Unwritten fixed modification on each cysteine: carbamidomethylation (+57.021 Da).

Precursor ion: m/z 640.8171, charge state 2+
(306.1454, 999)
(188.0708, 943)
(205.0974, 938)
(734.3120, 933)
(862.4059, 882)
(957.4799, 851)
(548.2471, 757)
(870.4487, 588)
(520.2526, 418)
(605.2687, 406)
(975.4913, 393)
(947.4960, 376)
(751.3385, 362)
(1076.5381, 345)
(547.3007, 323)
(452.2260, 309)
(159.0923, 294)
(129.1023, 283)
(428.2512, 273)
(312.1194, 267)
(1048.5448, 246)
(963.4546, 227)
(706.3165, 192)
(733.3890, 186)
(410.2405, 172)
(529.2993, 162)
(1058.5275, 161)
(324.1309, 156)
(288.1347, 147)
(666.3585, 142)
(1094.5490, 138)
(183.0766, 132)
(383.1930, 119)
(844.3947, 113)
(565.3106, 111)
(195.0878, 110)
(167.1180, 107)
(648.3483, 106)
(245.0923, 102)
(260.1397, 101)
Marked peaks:
- y2, 306.1454
- y1, 205.0974
- b7, 734.3120
- b8, 862.4059
- b9-H2O, 957.4799
- b5, 548.2471
- y7, 870.4487
- a5, 520.2526
- b6, 605.2687
- b9, 975.4913
- a9, 947.4960
- b10, 1076.5381
- int. HGEK, 452.2260
- immonium W, 159.0923
- int. GEKI, 428.2512
- b3, 312.1194
- a10, 1048.5448
- a7, 706.3165
- y6, 733.3890
- b10-H2O, 1058.5275
- int. HGE, 324.1309
- y2-H2O, 288.1347
- b2, 183.0766
- b8-H2O, 844.3947
- int. HG, 195.0878
ID: [Gln->pyro-Glu]-QAEVHGEKITW - very high, 99%
Mods: cyclisation to pyroglutamate on the N-terminus | Mass error: -0.0 ppm | Intensity explained: 75% | Bonds covered: 9 of 10 | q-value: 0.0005 | Protein: Pescadillo homolog (lpd-7, Q95Y89) | Protein positions: 191-201 | Observed mass: 1279.620 Da

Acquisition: Sample: Caenorhabditis elegans. Conditions of this sample: strain: syp-4::ha(ie29); gfp::cosa-1(meIs8); genotype: HA-tagged SYP-4, GFP-tagged COSA-1; material: meiotic nuclei from germline; time: young adult (48 hours after L1); medium: peptone-enriched nematode growth medium with E. coli OP50; treatment: bait: anti-HA antibody (SYP-4::HA); extract: anti-HA immunoprecipitation, in-gel digestion. The proteins had been digested by chymotrypsin.